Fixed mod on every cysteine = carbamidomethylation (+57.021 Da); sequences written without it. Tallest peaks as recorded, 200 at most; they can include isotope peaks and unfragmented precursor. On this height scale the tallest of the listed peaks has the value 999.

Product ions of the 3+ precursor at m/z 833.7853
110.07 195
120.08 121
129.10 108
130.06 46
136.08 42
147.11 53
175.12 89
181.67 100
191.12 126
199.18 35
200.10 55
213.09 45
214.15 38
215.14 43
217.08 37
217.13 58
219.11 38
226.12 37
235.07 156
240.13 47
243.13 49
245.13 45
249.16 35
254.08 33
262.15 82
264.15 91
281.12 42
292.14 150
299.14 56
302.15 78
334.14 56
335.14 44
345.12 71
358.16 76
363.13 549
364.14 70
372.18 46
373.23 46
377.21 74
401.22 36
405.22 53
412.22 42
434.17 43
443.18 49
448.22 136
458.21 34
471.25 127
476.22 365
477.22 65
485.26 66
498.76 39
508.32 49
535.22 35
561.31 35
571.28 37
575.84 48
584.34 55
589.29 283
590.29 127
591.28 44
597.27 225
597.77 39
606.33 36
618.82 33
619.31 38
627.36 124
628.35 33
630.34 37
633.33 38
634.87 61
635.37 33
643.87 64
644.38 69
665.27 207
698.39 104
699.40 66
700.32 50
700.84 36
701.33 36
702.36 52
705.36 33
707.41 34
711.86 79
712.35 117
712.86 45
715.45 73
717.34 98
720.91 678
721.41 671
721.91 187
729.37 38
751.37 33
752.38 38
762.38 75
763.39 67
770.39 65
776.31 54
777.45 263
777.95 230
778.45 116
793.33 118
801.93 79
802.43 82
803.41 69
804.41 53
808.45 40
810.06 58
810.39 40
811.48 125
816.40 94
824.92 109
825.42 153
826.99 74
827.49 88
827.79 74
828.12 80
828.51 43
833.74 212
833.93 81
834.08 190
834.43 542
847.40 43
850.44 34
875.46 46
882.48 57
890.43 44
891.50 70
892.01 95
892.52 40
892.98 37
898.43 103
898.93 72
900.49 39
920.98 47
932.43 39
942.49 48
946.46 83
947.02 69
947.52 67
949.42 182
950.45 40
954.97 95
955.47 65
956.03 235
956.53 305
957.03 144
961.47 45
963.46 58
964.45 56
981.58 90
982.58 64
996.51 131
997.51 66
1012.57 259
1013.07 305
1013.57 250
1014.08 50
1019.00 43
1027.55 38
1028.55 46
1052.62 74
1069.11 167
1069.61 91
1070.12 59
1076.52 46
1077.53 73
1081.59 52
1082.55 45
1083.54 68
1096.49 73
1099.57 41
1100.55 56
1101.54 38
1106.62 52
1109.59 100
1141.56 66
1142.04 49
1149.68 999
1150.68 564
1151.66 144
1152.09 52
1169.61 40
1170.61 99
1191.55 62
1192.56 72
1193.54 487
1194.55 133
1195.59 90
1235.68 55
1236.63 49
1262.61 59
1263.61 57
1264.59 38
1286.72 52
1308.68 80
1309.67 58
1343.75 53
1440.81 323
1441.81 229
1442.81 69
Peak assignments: 175.12 (y1+); 627.36 (y6+); 698.39 (y7+); 811.48 (y8+); 981.58 (y10+); 1052.62 (y11+); 1149.68 (y12+); 1286.72 (y13+); 643.87 (y13++); 1343.75 (y14+); 1440.81 (y15+); 720.91 (y15++); 777.45 (y16++); 826.99 (y17++); 891.50 (y18++); 956.03 (y19++); 1012.57 (y20++); 1069.11 (y21++); 235.07 (b2+); 363.13 (b3+); 476.22 (b4+); 946.46 (b8+); 947.02 (y19-H2O++); 299.14 (b3-CH4SO+); 345.12 (b3-H2O+); 412.22 (b4-CH4SO+); 458.21 (b4-H2O+); 700.32 (b6-H2O+); 1195.59 (b11-H2O+); 751.37 (b14-NH3++); 448.22 (a4+); 827.79 (precursor-H2O+++); 215.14 (internal IE-CO); 226.12 (internal PAG); 243.13 (internal IE); 292.14 (internal PGH); 358.16 (internal EEV); 405.22 (internal LPGH); 471.25 (internal IEEV); 485.26 (internal IIEE); 110.07 (immonium H); 364.14 (b3+ isotope); 477.22 (b4+ isotope); 699.40 (y7+ isotope); 721.41 (y15++ isotope); 721.91 (y15++ 2nd isotope); 777.95 (y16++ isotope); 778.45 (y16++ 2nd isotope); 827.49 (y17++ isotope); 828.12 (precursor-H2O+++ isotope); 892.01 (y18++ isotope); 947.52 (y19-H2O++ isotope); 956.53 (y19++ isotope); 957.03 (y19++ 2nd isotope); 982.58 (y10+ isotope); 1013.07 (y20++ isotope); 1013.57 (y20++ 2nd isotope); 1069.61 (y21++ isotope); 1070.12 (y21++ 2nd isotope); 1150.68 (y12+ isotope); 1441.81 (y15+ isotope); 1442.81 (y15+ 2nd isotope)
Ranked matches:
* M[+15.9949]SQIIEEVLPGHPAGILAGPNIAR, 0.99
PTMs: oxidation on M1
Calculated mass: 2498.3315 Da
Backbone bonds with an ion: 17 of 23
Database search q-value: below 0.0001
Protein's organism: Mycobacterium tuberculosis
Precursor neutral mass: 2498.334 Da
Order not shown by the fragments: M1-S2, G15-I16, G19-A23
Further peaks fit a co-eluting peptide: AQPPSLLTTDNGLPFGVQGACDSR, charge 3, m/z 834.41; its peaks: 200.10 (b2+); 262.15 (y2+); 665.27 (y6+); 707.41 (b7+); 793.33 (y7+); 949.42 (y9+); 1096.49 (y10+); 1193.54 (y11+); 1308.68 (b13+)

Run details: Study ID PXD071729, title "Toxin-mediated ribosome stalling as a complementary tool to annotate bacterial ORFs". Taxon: Mycobacterium tuberculosis H37Rv. The enzyme used for digestion was trypsin. Spectra were acquired on Orbitrap Eclipse.